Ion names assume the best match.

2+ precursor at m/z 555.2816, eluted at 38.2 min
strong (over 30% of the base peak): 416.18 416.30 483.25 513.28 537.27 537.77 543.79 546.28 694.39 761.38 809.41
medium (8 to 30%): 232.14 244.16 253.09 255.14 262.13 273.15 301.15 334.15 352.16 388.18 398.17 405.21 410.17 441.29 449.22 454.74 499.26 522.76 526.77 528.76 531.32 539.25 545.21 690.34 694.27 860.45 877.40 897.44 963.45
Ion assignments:
- a4+, 273.15
- b4+, 301.15
- a5+, 388.18
- b5-H2O+, 398.17
- y6++, 405.21
- b5+, 416.18
- y3+, 416.30
- y7++, 454.74
- y8++, 483.25
- y9++, 526.77
- y4+, 531.32
- prec-H2O++, 546.28
- b7+, 694.27
- y5+, 694.39
- y6+, 809.41
- b9+, 963.45
Rank 1: GSGVDYDLRK, very strong, 99%
PTMs: none
Share of listed intensity explained: 50%
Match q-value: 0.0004
Observed mass: 1108.549 Da
Stretches of unproven order: L8-R9

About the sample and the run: The peptides result from digestion with trypsin. MS2 spectra: CID, acquired on LTQ Orbitrap Velos.